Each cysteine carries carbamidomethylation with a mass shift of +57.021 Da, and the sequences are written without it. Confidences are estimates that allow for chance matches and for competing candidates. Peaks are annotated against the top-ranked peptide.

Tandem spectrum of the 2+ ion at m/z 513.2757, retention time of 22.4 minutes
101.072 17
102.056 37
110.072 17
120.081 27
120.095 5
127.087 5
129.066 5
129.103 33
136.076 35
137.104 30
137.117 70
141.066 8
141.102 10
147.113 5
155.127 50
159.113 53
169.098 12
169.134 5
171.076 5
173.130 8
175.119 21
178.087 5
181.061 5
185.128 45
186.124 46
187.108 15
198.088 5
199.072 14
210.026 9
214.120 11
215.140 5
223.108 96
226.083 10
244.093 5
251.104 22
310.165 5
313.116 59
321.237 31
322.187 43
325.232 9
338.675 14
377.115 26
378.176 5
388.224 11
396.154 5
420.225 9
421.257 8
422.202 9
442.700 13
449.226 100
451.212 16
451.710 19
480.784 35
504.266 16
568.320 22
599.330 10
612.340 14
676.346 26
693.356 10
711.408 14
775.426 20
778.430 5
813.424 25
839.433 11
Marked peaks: 102.056 [imm. E], 159.113 [a2], 169.098 [b2-H2O], 185.128 [y1], 187.108 [b2], 321.237 [y2], 388.224 [y6-CH4SO^2+], 420.225 [y6^2+], 504.266 [precursor-H2O^2+]
Candidate peptides:
1. SVM(+15.99)EELK(+8.01)R(+10.01) (0.25)
Observed mass: 1024.537 Da

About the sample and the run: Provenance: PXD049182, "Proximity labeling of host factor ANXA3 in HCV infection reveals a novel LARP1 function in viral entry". Sample details: organism: Homo sapiens; hepatitis C virus; strain: Huh7.5; material: cell lysate streptavidin pull-down; extract: biotinylated proteins, streptavidin enrichment, in-gel trypsin digest. The proteins were cleaved with trypsin. For these measurements the instrument was Q Exactive and fragmentation was done by HCD.